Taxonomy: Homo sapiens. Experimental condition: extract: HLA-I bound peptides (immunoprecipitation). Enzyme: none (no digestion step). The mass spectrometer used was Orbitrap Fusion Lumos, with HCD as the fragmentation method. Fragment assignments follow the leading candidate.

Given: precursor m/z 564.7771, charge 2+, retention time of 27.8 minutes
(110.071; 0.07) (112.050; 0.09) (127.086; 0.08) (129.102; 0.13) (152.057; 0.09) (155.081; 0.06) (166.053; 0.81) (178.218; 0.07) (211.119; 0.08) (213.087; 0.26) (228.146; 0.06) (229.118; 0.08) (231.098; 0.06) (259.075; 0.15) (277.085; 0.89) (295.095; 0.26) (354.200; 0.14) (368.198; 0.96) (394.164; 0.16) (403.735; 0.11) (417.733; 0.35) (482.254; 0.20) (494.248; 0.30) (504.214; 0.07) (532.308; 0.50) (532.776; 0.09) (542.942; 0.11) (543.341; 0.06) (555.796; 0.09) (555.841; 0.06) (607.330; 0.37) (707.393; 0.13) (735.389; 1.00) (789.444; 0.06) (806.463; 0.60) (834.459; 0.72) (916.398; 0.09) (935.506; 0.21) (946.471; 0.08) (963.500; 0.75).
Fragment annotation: 166.053 -> y1 +M[Oxidation], 295.095 -> y2 +E, 394.164 -> y3 +V, 228.146 -> b2 +AR, 494.248 -> b4 +HE, 607.330 -> b5 +L, 735.389 -> b6 +Q, 368.198 -> b6(2+), 834.459 -> b7 +V, 417.733 -> b7(2+), 963.500 -> b8 +E, 482.254 -> b8(2+), 231.098 -> y2-CH4SO, 277.085 -> y2-H2O, 504.214 -> y4-H2O, 211.119 -> b2-NH3, 946.471 -> b8-NH3, 707.393 -> a6, 806.463 -> a7, 935.506 -> a8, 532.776 -> p-CH4SO(2+), 229.118 -> int(VE), 110.071 -> imm. H
Top candidate: ARHELQVEM[Oxidation]
Certainty: almost certain, 99%
Alternatives: none in contention
Formula: C46H77N15O16S | Monoisotopic mass: 1127.5393 Da | Matched intensity: 79% | Backbone bonds with an ion: 6 of 8 | Source protein: Protein diaphanous homolog 1 (DIAPH1, O60610) | Position in protein: 494-502 | Residues the ladder does not order: A1-R2, H3-E4